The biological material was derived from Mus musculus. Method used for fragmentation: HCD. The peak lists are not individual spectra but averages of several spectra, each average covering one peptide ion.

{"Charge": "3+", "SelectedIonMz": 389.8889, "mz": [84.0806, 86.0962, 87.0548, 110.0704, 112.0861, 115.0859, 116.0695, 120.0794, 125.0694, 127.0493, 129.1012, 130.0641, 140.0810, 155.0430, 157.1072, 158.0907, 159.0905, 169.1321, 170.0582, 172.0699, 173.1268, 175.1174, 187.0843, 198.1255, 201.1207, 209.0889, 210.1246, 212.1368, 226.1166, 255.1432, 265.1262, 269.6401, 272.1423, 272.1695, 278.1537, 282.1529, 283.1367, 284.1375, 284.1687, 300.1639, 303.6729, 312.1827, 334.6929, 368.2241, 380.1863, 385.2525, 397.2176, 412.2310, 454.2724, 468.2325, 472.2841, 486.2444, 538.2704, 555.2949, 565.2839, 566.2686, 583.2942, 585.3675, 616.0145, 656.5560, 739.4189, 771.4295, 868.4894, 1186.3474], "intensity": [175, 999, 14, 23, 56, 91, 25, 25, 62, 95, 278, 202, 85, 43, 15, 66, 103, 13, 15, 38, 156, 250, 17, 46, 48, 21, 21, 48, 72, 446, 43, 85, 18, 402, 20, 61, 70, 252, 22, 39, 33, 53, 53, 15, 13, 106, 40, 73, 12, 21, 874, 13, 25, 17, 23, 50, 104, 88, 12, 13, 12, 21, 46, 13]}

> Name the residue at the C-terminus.
Arginine, symbol R.

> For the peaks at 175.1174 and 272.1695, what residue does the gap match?
The two peaks differ by 97.0521; this matches proline (P), residue mass 97.0528.

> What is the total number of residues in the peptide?
The peptide has 10 residues.

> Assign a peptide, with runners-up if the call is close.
{"GNKPWISLPR": "90%"}

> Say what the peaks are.
175.1174 -> y1; 272.1695 -> y2; 385.2525 -> y3; 472.2841 -> y4; 585.3675 -> y5; 868.4894 -> y7; 172.0699 -> b2; 300.1639 -> b3; 397.2176 -> b4; 583.2942 -> b5; 157.1072 -> y1-H2O; 158.0907 -> y1-NH3; 255.1432 -> y2-NH3; 368.2241 -> y3-NH3; 454.2724 -> y4-H2O; 155.0430 -> b2-NH3; 282.1529 -> b3-H2O; 283.1367 -> b3-NH3; 380.1863 -> b4-NH3; 565.2839 -> b5-H2O; 566.2686 -> b5-NH3; 555.2949 -> a5; 173.1268 -> int(IS-CO); 201.1207 -> int(IS); 284.1375 -> int(PW); 412.2310 -> int(KPW); 84.0806 -> K-NH3 immonium; 86.0962 -> L/I immonium; 87.0548 -> N immonium; 112.0861 -> R-NH3 immonium; 159.0905 -> W immonium

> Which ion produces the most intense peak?
Peak at m/z 86.0962, assigned L/I immonium: the immonium ion of leucine or isoleucine.